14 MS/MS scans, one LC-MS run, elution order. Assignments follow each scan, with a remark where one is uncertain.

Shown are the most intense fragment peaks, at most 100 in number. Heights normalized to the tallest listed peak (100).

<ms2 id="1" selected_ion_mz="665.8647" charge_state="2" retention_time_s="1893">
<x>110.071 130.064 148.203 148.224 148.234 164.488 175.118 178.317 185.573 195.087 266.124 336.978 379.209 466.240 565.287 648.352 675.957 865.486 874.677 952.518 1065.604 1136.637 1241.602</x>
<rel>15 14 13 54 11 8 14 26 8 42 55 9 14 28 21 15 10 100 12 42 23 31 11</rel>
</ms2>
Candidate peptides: {"GHALSPPPAVTQR": "90%"}
Calculated mass: 1329.7153 Da
Mass error: -0.4 ppm
Intensity explained: 63%
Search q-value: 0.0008
Taxon: Rhodotorula toruloides
Measured neutral mass: 1329.715 Da
Peak annotations:
y1	175.118
y8	865.486
y9	952.518
y10	1065.604
y11	1136.637
b2	195.087
b3	266.124
b4	379.209
b5	466.240
imm(H)	110.071

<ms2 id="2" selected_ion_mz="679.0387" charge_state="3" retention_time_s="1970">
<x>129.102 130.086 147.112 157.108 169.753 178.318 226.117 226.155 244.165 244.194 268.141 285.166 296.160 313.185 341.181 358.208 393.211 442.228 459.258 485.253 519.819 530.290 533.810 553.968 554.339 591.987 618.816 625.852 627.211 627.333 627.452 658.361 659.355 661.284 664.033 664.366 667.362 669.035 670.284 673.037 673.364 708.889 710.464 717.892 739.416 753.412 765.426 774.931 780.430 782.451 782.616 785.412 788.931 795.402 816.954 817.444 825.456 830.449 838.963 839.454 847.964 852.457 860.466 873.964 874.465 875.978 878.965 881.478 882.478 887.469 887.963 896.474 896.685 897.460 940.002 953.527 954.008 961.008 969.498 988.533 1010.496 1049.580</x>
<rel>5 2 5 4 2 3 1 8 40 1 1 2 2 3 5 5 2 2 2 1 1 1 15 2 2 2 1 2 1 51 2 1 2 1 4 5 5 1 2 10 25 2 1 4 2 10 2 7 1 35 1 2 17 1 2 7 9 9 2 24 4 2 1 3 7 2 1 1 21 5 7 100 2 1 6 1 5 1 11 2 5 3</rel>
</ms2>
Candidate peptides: {"RQVAVLDAGRPSPSAATNPK": "99%"}
Calculated mass: 2034.0970 Da
Mass error: -1.4 ppm
Intensity explained: 76%
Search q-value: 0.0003
Measured neutral mass: 2034.094 Da
Peak annotations:
y1	147.112
y2	244.165
y3	358.208
y4	459.258
y5	530.290
y8	785.412
y8^2+	393.211
y10	969.498
y10^2+	485.253
y13^2+	627.333
y18^2+	875.978
y19^2+	940.002
b2	285.166
b5	554.339
b7	782.451
b10^2+	533.810
b12^2+	625.852
b14^2+	717.892
b15^2+	753.412
b16^2+	788.931
b17^2+	839.454
b18^2+	896.474
y1-18	129.102
y1-17	130.086
y2-18	226.155
y3-17	341.181
y4-17	442.228
y13-17^2+	618.816
b2-17	268.141
b7-17	765.426
b10-17	1049.580
b14-18^2+	708.889
b17-18^2+	830.449
b18-18^2+	887.469
b18-17^2+	887.963
p-18^3+	673.037
p-17^3+	673.364

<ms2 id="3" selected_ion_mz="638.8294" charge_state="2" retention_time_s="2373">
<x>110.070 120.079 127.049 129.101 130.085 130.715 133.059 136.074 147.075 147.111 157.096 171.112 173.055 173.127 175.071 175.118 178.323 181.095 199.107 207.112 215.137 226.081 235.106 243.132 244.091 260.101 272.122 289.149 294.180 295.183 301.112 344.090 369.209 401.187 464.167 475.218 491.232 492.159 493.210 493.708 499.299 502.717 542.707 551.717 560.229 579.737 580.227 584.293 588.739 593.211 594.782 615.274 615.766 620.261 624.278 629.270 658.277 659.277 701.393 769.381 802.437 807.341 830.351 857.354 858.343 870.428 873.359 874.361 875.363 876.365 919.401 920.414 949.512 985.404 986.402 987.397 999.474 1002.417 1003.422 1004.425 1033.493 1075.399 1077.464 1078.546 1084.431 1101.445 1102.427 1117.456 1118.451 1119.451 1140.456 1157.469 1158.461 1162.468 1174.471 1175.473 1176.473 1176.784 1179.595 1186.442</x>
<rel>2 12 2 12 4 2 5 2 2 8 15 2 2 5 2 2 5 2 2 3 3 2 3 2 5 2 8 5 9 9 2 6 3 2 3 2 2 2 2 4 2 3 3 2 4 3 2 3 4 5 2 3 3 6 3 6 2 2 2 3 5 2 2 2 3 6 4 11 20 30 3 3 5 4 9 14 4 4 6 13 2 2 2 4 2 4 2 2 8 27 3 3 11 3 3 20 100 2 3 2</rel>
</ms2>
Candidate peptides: {"PTEFTTTPAGVR": "90%"}
Calculated mass: 1275.6459 Da
Mass error: -1.3 ppm
Intensity explained: 7%
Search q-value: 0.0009
Measured neutral mass: 1275.644 Da
Peak annotations:
y1	175.118
y5	499.299
y7	701.393
y8	802.437
y9	949.512
y10	1078.546
y11	1179.595
b2	199.107
b4	475.218
b2-18	181.095
a2	171.112
imm(F)	120.079

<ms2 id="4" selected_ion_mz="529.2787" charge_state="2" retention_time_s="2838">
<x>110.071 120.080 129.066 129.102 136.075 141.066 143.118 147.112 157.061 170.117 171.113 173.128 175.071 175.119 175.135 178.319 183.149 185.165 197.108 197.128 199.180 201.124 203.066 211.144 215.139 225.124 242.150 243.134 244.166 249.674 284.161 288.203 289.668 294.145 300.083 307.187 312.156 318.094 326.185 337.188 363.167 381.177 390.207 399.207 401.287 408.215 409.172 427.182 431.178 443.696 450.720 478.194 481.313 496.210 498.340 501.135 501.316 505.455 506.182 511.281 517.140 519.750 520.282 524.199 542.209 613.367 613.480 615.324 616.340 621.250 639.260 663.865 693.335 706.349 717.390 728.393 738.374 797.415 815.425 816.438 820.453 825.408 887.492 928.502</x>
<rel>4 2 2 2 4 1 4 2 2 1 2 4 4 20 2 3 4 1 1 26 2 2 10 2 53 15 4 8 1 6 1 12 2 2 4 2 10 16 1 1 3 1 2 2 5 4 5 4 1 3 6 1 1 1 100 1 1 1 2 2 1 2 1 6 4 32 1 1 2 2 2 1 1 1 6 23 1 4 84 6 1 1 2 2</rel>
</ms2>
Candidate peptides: {"ELSDDPIIR": "99%"}
Calculated mass: 1056.5451 Da
Mass error: -2.2 ppm
Intensity explained: 75%
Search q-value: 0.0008
Measured neutral mass: 1056.543 Da
Peak annotations:
y1	175.119
y2	288.203
y3	401.287
y4	498.340
y4^2+	249.674
y5	613.367
y5^2+	307.187
y6	728.393
y7	815.425
y7^2+	408.215
y8	928.502
b2	243.134
y4-17	481.313
y7-18	797.415
y7-18^2+	399.207
b2-18	225.124
b3-18	312.156
b4-18	427.182
b5-18	542.209
b6-18	639.260
a2	215.139
int(LS-28)	173.128
int(SD-28)	175.071
int(PI-28)	183.149
int(LS)	201.124
int(SD)	203.066
int(PI)	211.144
int(SDD-18)	300.083
int(SDD)	318.094
int(LSDD)	431.178

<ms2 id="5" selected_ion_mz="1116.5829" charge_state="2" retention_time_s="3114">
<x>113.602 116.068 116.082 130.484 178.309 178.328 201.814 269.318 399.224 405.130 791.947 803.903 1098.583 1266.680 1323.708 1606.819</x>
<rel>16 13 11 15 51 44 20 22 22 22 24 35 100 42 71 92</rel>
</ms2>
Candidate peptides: {"GLVVEQPDAGPAPGGATAQGAGAIK": "60%"}
Measured neutral mass: 2231.151 Da
Peak annotations:
y13	1098.583
y15	1266.680
y16	1323.708
y19	1606.819
y19^2+	803.903

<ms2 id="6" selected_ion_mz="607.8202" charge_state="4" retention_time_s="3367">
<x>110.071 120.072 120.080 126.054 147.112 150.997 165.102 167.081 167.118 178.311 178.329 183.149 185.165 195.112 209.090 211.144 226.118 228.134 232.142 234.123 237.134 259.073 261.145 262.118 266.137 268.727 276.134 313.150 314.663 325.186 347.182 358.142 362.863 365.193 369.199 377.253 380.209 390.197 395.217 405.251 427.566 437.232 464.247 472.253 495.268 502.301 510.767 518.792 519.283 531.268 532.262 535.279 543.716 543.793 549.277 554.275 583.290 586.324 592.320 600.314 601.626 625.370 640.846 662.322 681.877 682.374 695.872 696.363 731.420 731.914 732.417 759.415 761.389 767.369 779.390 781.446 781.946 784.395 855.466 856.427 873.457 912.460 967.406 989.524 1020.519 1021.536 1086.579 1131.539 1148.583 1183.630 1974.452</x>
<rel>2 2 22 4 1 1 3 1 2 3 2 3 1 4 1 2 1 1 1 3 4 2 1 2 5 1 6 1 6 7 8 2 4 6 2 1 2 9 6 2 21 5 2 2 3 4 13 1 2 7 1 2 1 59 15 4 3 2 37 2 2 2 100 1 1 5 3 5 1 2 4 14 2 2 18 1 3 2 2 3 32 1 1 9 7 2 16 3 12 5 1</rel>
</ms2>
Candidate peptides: {"HVQPSPLNFQPPPPIPQNAHGR": "99%"}
Calculated mass: 2427.2560 Da
Mass error: -1.8 ppm
Intensity explained: 86%
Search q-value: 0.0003
Measured neutral mass: 2427.252 Da
Peak annotations:
y2	232.142
y3	369.199
y5	554.275
y7	779.390
y7^2+	390.197
y9	989.524
y9^2+	495.268
y10	1086.579
y10^2+	543.793
y10^3+	362.863
y11	1183.630
y11^2+	592.320
y11^3+	395.217
y12^2+	640.846
y12^3+	427.566
b2	237.134
b3	365.193
b5	549.277
b7	759.415
b7^2+	380.209
b8	873.457
b8^2+	437.232
b9	1020.519
b9^2+	510.767
b10	1148.583
y10-17^2+	535.279
y13-17^2+	696.363
b3-18	347.182
b5-18	531.268
b5-18^2+	266.137
b6-18^2+	314.663
b8-17	856.427
b19-18^2+	1021.536
a7	731.420
int(PP-28)	167.118
int(PL-28)	183.149
int(PP)	195.112
int(PL)	211.144
int(QP)	226.118
int(VQ)	228.134
int(NF-28)	234.123
int(NF)	262.118
int(FQ)	276.134
int(QPS)	313.150
int(VQP)	325.186
int(PPPI)	405.251
int(PLNF)	472.253
int(PPPPI)	502.301
int(PLNFQ)	600.314
imm(H)	110.071
imm(F)	120.080

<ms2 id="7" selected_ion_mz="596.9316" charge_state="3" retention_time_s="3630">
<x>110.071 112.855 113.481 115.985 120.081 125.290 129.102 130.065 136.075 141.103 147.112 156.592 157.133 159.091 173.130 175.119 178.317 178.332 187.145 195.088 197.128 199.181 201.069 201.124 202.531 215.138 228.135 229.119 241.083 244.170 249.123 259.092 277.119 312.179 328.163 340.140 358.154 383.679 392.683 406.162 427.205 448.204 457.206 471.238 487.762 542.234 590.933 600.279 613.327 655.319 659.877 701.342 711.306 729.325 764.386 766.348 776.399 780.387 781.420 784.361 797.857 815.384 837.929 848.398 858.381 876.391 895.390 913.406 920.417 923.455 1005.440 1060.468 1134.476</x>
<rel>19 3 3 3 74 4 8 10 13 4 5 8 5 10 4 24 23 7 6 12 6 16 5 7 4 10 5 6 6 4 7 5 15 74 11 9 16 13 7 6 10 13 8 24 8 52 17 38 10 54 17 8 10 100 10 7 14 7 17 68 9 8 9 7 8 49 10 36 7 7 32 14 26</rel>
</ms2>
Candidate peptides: {"HGYIEEFEEIDDHR": "99%"}
Calculated mass: 1787.7751 Da
Mass error: -1.2 ppm
Intensity explained: 77%
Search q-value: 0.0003
Measured neutral mass: 1787.773 Da
Peak annotations:
y1	175.119
y2	312.179
y2^2+	156.592
y3	427.205
y4	542.234
y5	655.319
y5^2+	328.163
y6	784.361
y6^2+	392.683
y7	913.406
y7^2+	457.206
y8	1060.468
y12^2+	797.857
b2	195.088
b3	358.154
b4	471.238
b5	600.279
b6	729.325
b7	876.391
b8	1005.440
b9	1134.476
y6-18	766.348
y6-18^2+	383.679
y7-18	895.390
y7-18^2+	448.204
b3-18	340.140
b6-18	711.306
b7-18	858.381
a7	848.398
p-18^3+	590.933
int(ID-28)	201.124
int(ID)	229.119
int(EE-18)	241.083
int(EF-28)	249.123
int(EE)	259.092
int(EF)	277.119
int(EEF)	406.162
imm(H)	110.071
imm(F)	120.081
imm(Y)	136.075

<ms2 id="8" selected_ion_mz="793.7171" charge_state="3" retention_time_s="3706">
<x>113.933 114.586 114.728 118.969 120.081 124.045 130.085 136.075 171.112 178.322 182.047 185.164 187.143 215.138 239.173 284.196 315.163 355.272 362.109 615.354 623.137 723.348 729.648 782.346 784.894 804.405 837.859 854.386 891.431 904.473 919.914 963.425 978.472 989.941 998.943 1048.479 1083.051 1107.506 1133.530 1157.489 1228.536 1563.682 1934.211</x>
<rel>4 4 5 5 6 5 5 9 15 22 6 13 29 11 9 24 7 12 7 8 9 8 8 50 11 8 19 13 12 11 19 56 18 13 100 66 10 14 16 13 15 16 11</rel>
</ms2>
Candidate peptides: {"LGIVASFQPTHATSDMGYAEQR": "99%"}
Calculated mass: 2378.1325 Da
Mass error: -1.3 ppm
Intensity explained: 64%
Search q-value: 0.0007
Measured neutral mass: 2378.129 Da
Peak annotations:
y6	723.348
y7	854.386
y10	1157.489
y11	1228.536
y14	1563.682
y14^2+	782.346
y16^2+	919.914
y17^2+	963.425
y18^2+	998.943
y19^2+	1048.479
y21^2+	1133.530
b2	171.112
b3	284.196
y15-17^2+	837.859
y18-18^2+	989.941
imm(F)	120.081
imm(Y)	136.075

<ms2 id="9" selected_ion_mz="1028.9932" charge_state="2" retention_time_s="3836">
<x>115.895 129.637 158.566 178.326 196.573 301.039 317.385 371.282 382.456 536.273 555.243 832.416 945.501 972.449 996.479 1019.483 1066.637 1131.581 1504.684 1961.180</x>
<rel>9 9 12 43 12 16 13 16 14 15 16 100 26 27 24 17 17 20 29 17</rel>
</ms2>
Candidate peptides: {"LPENVDEEWLPAGATGSSGK": "90%"}
Calculated mass: 2055.9749 Da
Mass error: -1.5 ppm
Intensity explained: 51%
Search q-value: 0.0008
Measured neutral mass: 2055.972 Da
Peak annotations:
y6	536.273
y10	832.416
y11	945.501
y12	1131.581
y15	1504.684
y19^2+	972.449
int(PENVD)	555.243

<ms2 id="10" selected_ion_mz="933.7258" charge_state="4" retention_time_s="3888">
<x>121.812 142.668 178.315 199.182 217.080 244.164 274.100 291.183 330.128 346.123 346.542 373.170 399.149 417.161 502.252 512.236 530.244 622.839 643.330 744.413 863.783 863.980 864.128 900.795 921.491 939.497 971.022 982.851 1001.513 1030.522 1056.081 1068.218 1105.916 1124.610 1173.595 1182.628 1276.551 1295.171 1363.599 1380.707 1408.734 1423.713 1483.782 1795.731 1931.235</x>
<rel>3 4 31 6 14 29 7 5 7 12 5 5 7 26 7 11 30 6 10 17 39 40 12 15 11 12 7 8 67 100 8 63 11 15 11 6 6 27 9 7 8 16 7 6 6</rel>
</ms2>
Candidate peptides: {"SEEALISGEVQPEDHGLVDPAAPQSVRPPTGPGGIPK": "90%"}
Calculated mass: 3730.8802 Da
Mass error: -1.6 ppm
Intensity explained: 77%
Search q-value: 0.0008
Taxon: Rhodotorula toruloides
Measured neutral mass: 3730.874 Da
Peak annotations:
y2	244.164
y15^2+	744.413
y18^2+	863.980
y19^2+	921.491
y20^2+	971.022
y22^2+	1056.081
y23^2+	1124.610
y26^2+	1295.171
y26^3+	863.783
y28^2+	1408.734
y28^3+	939.497
y30^3+	1001.513
y31^3+	1030.522
y32^3+	1068.218
y33^3+	1105.916
b2	217.080
b3	346.123
b4	417.161
b5	530.244
b6	643.330
b4-18	399.149
b5-18	512.236
a5	502.252
int(EEA)	330.128
int(SGEV)	373.170

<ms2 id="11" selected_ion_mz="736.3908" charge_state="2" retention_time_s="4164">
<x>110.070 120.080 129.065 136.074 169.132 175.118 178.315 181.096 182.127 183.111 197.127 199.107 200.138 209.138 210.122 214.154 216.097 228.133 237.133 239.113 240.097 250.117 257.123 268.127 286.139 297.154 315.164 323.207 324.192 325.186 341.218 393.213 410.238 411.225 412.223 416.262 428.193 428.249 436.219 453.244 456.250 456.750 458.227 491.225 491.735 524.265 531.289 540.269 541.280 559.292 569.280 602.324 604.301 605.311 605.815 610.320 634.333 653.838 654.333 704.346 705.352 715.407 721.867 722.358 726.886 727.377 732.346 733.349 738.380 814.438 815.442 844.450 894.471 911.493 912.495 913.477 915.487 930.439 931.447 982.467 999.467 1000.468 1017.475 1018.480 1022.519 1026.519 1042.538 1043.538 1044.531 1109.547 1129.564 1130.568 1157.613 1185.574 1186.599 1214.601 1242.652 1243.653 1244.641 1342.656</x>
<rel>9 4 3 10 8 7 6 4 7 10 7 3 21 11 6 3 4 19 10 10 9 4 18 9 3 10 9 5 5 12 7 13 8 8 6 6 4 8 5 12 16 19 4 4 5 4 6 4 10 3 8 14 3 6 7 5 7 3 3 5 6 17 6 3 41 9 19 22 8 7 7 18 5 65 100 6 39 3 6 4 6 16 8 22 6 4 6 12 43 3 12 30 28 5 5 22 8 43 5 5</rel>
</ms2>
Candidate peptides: {"VSQLEAELADAVAR": "95%", "VQSLEAELADAVAR": "5%"}
The peaks leave doubt about the order of one residue pair.
Calculated mass: 1470.7678 Da
Mass error: -0.5 ppm
Intensity explained: 23%
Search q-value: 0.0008
Taxon: Rhodotorula toruloides
Measured neutral mass: 1470.767 Da
Peak annotations, taking the likeliest candidate:
y1	175.118
y4	416.262
y5	531.289
y6	602.324
y7	715.407
y8	844.450
y9	915.487
y10	1044.531
y11	1157.613
b3	315.164
b4	428.249
y10-18	1026.519
y12-18^2+	634.333
b3-18	297.154
b4-18	410.238
b4-17	411.225
b5-17	540.269
b6-18	610.320
b11-18	1109.547
p-18^2+	727.377
int(DAV)	286.139
int(SQLE)	458.227

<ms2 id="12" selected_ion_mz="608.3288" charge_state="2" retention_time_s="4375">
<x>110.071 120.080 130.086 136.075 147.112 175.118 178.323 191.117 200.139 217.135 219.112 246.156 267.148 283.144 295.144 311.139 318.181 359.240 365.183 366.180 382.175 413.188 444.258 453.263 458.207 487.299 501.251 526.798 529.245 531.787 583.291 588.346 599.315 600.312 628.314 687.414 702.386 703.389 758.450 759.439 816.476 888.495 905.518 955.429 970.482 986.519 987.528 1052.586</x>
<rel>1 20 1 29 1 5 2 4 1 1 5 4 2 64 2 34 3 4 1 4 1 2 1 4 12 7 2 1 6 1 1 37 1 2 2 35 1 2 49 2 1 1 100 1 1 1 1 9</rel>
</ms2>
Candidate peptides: {"YFFAVTQLAR": "99%"}
Calculated mass: 1214.6448 Da
Mass error: -1.4 ppm
Intensity explained: 94%
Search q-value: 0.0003
Measured neutral mass: 1214.643 Da
Peak annotations:
y1	175.118
y2	246.156
y3	359.240
y4	487.299
y5	588.346
y6	687.414
y7	758.450
y8	905.518
y8^2+	453.263
y9	1052.586
y9^2+	526.798
b2	311.139
b3	458.207
b4	529.245
b5	628.314
y8-17	888.495
y8-18^2+	444.258
a2	283.144
a4	501.251
int(FA-28)	191.117
int(FA)	219.112
int(FF-28)	267.148
int(FF)	295.144
int(FAV)	318.181
int(FFA)	366.180
imm(F)	120.080
imm(Y)	136.075

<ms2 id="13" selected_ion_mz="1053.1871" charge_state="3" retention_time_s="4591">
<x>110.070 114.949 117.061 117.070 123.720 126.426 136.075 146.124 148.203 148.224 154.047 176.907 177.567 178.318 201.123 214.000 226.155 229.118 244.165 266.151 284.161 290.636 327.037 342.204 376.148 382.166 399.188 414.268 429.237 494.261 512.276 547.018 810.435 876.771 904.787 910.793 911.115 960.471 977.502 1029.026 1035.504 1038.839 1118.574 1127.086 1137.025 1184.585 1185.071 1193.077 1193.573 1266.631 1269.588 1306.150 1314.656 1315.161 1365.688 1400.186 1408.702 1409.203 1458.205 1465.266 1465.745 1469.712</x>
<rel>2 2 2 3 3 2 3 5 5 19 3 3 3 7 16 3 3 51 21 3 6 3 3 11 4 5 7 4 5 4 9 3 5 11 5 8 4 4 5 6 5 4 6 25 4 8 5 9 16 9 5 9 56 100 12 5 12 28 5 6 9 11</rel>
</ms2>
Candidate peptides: {"VEISTPYDPVHLTHVGFNSDTGEFTGLPK": "90%"}
Calculated mass: 3156.5404 Da
Mass error: -0.3 ppm
Intensity explained: 64%
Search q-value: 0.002
Measured neutral mass: 3156.539 Da
Peak annotations:
y2	244.165
y4	414.268
y14	1469.712
y18^2+	960.471
y19^2+	1029.026
y21^2+	1127.086
y22^2+	1184.585
y24^2+	1314.656
y26^2+	1408.702
b2	229.118
b3	342.204
b4	429.237
y2-18	226.155
y21-17^2+	1118.574
y24-17^2+	1306.150
y26-17^2+	1400.186
b5-18	512.276
a2	201.123
imm(H)	110.070
imm(Y)	136.075
y24^2+ isotope	1315.161
y26^2+ isotope	1409.203

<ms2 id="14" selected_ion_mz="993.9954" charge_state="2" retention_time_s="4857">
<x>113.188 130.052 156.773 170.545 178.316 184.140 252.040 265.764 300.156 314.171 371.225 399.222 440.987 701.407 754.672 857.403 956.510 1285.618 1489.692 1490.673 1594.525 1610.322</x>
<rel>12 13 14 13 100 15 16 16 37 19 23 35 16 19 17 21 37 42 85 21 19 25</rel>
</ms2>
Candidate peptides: {"LADVVGFC(+125.05)TPDQGLEVAK": "90%"}
Calculated mass: 1985.9768 Da
Mass error: -0.3 ppm
Intensity explained: 41%
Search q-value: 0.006
Measured neutral mass: 1985.976 Da
Peak annotations:
y9	956.510
y11	1285.618
y13	1489.692
b3	300.156
b4	399.222
int(DVV)	314.171

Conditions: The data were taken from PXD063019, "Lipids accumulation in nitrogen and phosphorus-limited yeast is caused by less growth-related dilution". Species in the dataset: Yarrowia lipolytica and Rhodotorula toruloides. Sample conditions: strain: IFO0880; material: cells; method: label-free data-dependent acquisition, Orbitrap Fusion Lumos. Digestion was done with trypsin. These are HCD spectra.